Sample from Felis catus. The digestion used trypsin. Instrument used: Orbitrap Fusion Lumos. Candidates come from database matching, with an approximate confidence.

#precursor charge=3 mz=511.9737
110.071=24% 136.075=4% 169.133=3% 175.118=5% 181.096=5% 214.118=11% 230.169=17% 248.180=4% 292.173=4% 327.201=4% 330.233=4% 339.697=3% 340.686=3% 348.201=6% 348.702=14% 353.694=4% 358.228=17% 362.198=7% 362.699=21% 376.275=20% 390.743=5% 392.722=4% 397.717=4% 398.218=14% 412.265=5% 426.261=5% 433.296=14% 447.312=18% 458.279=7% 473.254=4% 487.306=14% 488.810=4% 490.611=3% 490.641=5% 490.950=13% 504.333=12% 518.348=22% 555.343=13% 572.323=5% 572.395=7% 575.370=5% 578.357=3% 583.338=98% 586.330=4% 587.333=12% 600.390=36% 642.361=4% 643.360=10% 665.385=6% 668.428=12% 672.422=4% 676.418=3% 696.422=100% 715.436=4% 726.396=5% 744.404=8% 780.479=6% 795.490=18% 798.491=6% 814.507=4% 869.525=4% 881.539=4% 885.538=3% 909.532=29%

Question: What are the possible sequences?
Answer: [TMT6plex]-TVGLPTAM[Oxidation]AAK[TMT6plex] (very high, 99%)

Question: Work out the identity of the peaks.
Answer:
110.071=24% [unknown] 136.075=4% [unknown] 169.133=3% [unknown] 175.118=5% [unknown] 181.096=5% [unknown] 214.118=11% [unknown] 230.169=17% [whole tag] 248.180=4% [unknown] 292.173=4% [unknown] 327.201=4% [unknown] 330.233=4% [unknown] 339.697=3% [unknown] 340.686=3% [unknown] 348.201=6% [unknown] 348.702=14% [unknown] 353.694=4% [unknown] 358.228=17% [unknown] 362.198=7% [unknown] 362.699=21% [unknown] 376.275=20% [y1] 390.743=5% [unknown] 392.722=4% [unknown] 397.717=4% [unknown] 398.218=14% [unknown] 412.265=5% [unknown] 426.261=5% [unknown] 433.296=14% [unknown] 447.312=18% [y2] 458.279=7% [unknown] 473.254=4% [unknown] 487.306=14% [b3] 488.810=4% [unknown] 490.611=3% [unknown] 490.641=5% [precursor-CH4SO+++] 490.950=13% [unknown] 504.333=12% [unknown] 518.348=22% [y3] 555.343=13% [unknown] 572.323=5% [unknown] 572.395=7% [a4] 575.370=5% [unknown] 578.357=3% [unknown] 583.338=98% [unknown] 586.330=4% [unknown] 587.333=12% [unknown] 600.390=36% [b4] 642.361=4% [unknown] 643.360=10% [unknown] 665.385=6% [y4] 668.428=12% [unknown] 672.422=4% [y5-CH4SO] 676.418=3% [unknown] 696.422=100% [unknown] 715.436=4% [unknown] 726.396=5% [unknown] 744.404=8% [unknown] 780.479=6% [b6-H2O] 795.490=18% [unknown] 798.491=6% [b6] 814.507=4% [unknown] 869.525=4% [b7] 881.539=4% [unknown] 885.538=3% [unknown] 909.532=29% [unknown]

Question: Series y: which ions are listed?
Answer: y1, y2, y3 and y4.

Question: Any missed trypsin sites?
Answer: Zero.

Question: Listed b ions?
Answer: b3, b4, b6 and b7.

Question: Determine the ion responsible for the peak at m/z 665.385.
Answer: mz=665.385; ion=y4; description=the last 4 residues (MAAK), charge 1+